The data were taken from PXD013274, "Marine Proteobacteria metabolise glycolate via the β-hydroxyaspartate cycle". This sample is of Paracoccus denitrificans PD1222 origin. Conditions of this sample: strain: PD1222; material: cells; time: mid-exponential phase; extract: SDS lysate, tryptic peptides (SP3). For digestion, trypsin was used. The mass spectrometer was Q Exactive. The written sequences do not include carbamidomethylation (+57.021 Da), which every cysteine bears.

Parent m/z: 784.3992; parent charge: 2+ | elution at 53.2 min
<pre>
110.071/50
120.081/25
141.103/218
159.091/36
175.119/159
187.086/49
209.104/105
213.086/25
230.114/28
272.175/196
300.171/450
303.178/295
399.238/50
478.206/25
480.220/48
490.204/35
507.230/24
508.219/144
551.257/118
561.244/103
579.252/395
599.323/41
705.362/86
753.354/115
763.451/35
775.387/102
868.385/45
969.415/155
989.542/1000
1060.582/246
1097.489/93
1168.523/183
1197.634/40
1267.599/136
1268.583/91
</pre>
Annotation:
  110.071 imm(H)
  120.081 imm(F)
  175.119 y1
  209.104 int HA
  213.086 int PD
  480.220 a5
  490.204 b5-H2O
  508.219 b5
  551.257 a6
  561.244 b6-H2O
  579.252 b6
  599.323 y10++
  705.362 y12++
  763.451 y6
  775.387 p-H2O++
  989.542 y8
  1060.582 y9
  1197.634 y10
Best candidate: TGPDHAPEFQITVR
Confidence in the match: high
Formula: C69H106N20O22 | Precursor error: +3.1 ppm | Matched intensity: 56% | Cleavages seen: 6 of 13 | Measured neutral mass: 1566.784 Da | Residues the ladder does not order: T1-G2, P3-D4, P7-E8, F9-V13
Apparently also in the isolation window: LWVAQTDYTADQR [z=2] - b2 300.171, y2 303.178, b3 399.238, y6 753.354, y7 868.385, y9 1097.489, y10 1168.523, y11 1267.599